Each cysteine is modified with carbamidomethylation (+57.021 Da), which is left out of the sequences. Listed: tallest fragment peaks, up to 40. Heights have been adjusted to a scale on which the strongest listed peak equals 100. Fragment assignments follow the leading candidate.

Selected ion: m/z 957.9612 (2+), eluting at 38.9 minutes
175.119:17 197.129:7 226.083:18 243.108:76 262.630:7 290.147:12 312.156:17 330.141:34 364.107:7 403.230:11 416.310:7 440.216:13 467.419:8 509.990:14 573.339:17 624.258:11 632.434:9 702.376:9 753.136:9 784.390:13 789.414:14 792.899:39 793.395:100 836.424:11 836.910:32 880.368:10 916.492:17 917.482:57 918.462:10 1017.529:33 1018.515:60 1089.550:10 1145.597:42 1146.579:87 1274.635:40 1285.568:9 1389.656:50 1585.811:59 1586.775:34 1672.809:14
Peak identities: 175.119 y1 | 197.129 internal PV | 226.083 b2-NH3 | 243.108 b2 | 290.147 y2 | 312.156 internal PVD | 330.141 b3 | 403.230 y3 | 440.216 internal PVDQ | 573.339 y5 | 624.258 b6-NH3 | 702.376 y6 | 784.390 y16-H2O²⁺ | 789.414 y7 | 793.395 y16²⁺ | 836.910 y17²⁺ | 880.368 b9-NH3 | 917.482 y9 | 1018.515 y10 | 1089.550 y11 | 1146.579 y12 | 1274.635 y13 | 1389.656 y14 | 1672.809 y17
Proposed sequence: NQSPVDQGATGASQ(+0.98)GLLDR
Chance of being right: 99%
Not ruled out: none
PTMs: deamidation on Q14; Chemical formula: C77H127N25O32; Mass error: -0.0 ppm; From protein: Syndecan-1 (SDC1, P18827); Protein's organism: Homo sapiens

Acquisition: The sample was obtained from Homo sapiens. The peptides result from digestion with trypsin. Which fragmentation method? HCD.